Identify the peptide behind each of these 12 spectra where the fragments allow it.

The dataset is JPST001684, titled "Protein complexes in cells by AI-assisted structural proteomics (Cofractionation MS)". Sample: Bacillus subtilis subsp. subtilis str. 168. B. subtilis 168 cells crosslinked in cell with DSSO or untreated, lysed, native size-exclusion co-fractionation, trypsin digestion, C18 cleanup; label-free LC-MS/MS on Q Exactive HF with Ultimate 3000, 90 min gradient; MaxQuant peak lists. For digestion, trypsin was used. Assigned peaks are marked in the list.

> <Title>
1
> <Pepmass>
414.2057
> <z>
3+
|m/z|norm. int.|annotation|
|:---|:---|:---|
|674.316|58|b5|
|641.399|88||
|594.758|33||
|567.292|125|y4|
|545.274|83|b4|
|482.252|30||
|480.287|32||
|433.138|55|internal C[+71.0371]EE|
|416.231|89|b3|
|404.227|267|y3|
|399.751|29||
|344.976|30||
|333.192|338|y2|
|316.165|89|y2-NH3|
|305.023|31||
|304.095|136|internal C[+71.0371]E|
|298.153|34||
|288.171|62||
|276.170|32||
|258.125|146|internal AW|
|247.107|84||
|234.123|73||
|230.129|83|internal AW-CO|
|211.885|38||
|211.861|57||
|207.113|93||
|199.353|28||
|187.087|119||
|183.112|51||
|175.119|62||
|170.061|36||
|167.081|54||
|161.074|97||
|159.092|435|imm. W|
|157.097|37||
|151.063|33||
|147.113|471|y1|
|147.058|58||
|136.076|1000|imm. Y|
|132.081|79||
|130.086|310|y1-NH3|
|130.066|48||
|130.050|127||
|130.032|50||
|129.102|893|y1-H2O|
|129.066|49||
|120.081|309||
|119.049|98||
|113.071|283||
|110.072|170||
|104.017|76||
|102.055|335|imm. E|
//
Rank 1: KLC[+71.0371]EEYAWK - good

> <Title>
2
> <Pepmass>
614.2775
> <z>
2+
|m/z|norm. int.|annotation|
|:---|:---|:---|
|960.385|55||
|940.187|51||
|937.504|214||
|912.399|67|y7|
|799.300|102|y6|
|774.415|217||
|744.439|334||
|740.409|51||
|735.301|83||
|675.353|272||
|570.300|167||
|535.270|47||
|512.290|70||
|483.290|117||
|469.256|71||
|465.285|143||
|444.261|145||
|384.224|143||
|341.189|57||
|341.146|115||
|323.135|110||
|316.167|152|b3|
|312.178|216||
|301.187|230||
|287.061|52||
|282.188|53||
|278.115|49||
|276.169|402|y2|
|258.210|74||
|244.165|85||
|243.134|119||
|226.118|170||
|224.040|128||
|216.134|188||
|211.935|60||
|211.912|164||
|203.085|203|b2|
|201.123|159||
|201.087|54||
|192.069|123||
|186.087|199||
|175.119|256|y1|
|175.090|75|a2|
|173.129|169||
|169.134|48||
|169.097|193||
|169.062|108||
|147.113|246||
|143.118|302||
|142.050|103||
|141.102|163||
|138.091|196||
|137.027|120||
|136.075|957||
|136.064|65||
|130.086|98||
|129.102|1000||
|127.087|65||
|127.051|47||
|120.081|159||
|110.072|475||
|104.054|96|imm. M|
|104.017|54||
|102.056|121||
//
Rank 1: MAILSC[+71.0371]M[+15.9949]DTR - good

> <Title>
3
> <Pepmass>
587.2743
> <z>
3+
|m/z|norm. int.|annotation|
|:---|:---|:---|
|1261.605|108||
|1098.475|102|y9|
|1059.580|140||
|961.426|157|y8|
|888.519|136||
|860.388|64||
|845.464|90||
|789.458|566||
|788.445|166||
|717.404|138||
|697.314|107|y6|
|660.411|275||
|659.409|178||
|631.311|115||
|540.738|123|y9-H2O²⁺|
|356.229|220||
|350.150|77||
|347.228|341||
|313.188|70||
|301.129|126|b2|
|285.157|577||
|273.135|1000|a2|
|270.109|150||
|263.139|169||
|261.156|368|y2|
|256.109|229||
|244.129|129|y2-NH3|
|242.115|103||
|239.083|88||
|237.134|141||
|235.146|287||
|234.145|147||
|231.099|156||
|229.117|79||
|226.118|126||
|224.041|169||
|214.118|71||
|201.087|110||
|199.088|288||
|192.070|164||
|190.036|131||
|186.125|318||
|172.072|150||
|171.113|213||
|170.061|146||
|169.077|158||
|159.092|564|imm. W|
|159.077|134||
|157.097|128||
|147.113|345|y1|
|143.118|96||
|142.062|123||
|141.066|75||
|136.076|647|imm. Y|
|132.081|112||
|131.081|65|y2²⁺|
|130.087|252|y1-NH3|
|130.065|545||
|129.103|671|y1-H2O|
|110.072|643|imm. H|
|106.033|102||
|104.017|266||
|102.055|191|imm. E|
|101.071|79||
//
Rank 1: NWYVVHTYSGYENK - firm
Modified residues: none

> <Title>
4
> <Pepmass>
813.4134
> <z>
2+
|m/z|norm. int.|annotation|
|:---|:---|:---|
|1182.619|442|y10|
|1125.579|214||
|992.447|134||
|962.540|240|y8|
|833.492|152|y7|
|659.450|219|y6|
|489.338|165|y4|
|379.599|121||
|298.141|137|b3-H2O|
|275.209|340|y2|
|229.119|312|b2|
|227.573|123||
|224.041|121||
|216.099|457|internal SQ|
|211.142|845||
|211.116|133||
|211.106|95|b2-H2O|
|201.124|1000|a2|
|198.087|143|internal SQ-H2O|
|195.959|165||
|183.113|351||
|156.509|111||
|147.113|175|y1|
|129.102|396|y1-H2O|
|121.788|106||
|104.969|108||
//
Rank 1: EVSQGYEC[+71.0371]GITIKK - good

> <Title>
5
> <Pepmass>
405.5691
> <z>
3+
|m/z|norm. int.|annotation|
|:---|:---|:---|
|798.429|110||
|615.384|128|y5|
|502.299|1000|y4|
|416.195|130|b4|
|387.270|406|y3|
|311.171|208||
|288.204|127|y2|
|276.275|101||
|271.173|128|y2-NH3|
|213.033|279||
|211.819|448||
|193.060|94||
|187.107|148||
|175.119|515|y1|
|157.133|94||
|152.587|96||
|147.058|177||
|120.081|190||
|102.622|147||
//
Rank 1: IGC[+71.0371]AIAIDVLR - good

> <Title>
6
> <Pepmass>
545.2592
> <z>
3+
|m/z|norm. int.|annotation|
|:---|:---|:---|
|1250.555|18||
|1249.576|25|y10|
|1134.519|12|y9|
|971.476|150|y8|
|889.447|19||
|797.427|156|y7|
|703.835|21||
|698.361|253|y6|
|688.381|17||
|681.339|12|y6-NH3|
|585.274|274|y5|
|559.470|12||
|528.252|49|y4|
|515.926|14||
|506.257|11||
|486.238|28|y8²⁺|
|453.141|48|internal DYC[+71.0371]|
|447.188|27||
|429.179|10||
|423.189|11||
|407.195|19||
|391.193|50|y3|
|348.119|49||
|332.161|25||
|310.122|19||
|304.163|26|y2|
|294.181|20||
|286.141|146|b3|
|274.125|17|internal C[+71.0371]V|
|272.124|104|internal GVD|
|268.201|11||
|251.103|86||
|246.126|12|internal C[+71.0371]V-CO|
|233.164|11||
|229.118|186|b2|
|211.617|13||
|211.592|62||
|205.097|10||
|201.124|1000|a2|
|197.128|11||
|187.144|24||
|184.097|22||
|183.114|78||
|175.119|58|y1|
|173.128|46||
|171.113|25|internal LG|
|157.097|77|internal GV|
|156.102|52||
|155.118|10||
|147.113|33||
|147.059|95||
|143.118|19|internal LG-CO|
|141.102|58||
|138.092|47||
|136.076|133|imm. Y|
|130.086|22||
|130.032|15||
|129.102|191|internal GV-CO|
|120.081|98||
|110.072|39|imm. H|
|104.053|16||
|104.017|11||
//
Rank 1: DLGVDYC[+71.0371]VIGHSER - good

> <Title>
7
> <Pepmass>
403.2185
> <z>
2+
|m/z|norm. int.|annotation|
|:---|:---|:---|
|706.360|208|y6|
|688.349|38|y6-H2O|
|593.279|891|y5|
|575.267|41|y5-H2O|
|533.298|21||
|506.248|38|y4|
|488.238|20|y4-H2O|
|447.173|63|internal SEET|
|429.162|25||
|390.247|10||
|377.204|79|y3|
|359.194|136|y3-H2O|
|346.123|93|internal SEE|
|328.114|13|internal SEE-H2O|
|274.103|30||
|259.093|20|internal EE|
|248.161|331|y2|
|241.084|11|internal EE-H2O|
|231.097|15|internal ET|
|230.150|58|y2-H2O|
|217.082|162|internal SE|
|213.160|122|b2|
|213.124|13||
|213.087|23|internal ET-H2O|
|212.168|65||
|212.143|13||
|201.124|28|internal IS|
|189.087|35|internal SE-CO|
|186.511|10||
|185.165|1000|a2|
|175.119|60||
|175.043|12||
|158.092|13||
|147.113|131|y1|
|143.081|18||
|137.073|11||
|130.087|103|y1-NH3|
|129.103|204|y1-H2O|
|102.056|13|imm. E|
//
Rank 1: VISEETK - firm
Modified residues: none

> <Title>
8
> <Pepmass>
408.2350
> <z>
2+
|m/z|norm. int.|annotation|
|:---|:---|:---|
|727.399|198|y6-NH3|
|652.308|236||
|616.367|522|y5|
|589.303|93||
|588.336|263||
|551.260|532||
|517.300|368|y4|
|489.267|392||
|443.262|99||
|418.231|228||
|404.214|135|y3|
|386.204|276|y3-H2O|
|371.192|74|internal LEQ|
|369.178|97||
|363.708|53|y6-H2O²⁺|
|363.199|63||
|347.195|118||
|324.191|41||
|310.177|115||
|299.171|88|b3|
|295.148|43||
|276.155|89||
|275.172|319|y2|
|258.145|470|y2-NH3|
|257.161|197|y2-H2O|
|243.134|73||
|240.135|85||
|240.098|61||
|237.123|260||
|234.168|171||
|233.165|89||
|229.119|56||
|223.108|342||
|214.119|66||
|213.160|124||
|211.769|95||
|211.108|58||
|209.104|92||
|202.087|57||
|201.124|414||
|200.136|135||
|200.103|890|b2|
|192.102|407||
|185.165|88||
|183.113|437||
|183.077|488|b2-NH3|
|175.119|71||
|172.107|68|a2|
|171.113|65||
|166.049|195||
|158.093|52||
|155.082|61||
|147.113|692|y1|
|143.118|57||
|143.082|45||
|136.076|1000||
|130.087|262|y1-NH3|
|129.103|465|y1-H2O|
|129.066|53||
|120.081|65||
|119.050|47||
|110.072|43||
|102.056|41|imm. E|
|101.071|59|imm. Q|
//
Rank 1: AQVLEQK - good
Modified residues: none

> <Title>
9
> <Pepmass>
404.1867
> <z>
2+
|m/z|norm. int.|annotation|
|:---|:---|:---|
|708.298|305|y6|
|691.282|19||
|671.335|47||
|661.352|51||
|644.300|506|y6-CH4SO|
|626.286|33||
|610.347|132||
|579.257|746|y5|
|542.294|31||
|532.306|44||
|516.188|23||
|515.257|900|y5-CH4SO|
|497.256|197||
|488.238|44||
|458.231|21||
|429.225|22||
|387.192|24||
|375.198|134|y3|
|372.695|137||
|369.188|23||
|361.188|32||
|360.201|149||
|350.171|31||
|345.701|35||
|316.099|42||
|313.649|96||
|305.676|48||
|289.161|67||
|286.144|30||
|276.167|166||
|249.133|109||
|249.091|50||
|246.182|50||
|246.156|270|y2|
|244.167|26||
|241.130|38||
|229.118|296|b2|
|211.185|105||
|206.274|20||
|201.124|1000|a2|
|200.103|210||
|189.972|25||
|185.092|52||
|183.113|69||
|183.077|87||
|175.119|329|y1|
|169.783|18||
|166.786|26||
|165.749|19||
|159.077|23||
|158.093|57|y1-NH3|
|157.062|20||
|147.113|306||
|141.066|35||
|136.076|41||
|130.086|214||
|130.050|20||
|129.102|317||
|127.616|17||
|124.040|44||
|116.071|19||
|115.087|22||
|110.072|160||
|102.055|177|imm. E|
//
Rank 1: VEGM(+15.99)EAR - good
Modified residues: oxidation on M4

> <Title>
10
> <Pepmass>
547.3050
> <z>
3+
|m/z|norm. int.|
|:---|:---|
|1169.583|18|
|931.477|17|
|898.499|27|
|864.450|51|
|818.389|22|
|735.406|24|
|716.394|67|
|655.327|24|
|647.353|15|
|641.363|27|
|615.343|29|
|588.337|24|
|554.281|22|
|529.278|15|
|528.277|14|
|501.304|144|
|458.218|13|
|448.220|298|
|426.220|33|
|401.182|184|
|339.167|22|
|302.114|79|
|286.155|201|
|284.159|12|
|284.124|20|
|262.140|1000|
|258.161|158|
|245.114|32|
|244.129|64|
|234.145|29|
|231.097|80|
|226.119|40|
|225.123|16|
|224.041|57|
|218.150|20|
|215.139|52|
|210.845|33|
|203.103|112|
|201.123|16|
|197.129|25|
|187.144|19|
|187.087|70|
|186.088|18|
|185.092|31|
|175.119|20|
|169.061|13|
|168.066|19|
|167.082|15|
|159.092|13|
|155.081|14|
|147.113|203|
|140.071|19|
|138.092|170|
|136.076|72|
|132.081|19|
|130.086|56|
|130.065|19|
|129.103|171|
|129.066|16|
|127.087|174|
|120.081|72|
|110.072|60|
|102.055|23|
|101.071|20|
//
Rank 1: no peptide assigned

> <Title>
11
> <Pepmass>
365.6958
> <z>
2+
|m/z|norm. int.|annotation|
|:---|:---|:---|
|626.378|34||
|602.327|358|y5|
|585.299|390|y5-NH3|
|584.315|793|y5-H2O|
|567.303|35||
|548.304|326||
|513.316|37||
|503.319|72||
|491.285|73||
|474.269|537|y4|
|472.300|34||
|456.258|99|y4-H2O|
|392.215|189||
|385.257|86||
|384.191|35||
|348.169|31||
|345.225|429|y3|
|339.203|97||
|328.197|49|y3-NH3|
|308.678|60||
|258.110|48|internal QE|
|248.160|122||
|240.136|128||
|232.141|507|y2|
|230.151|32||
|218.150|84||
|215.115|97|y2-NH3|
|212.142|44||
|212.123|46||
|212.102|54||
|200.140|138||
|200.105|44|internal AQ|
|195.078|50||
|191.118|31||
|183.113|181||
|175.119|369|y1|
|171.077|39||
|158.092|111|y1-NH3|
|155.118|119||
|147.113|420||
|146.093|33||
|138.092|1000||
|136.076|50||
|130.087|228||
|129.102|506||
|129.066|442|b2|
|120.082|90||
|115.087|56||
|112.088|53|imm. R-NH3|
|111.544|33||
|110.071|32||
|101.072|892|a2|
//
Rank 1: GAQELGR - good
Modified residues: none

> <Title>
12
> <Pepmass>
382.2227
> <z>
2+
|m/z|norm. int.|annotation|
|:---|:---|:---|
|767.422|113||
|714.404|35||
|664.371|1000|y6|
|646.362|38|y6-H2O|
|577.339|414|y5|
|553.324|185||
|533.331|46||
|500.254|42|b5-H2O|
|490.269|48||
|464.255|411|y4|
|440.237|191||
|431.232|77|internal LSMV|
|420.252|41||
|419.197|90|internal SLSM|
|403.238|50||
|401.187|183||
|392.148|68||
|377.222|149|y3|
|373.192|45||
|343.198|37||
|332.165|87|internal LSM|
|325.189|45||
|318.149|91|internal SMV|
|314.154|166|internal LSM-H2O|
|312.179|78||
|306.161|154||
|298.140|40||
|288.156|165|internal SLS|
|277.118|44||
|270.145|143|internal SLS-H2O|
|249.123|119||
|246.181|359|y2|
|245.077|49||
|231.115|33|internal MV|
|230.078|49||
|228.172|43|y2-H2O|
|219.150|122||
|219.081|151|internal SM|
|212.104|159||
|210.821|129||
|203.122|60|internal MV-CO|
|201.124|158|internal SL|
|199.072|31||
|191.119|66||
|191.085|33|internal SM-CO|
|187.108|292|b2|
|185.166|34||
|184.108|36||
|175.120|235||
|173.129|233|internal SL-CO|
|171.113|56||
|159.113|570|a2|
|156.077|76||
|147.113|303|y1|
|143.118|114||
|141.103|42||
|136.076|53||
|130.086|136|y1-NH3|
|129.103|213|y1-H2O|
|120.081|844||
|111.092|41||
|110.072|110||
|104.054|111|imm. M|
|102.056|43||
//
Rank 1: VSLSMVK - firm
Modified residues: none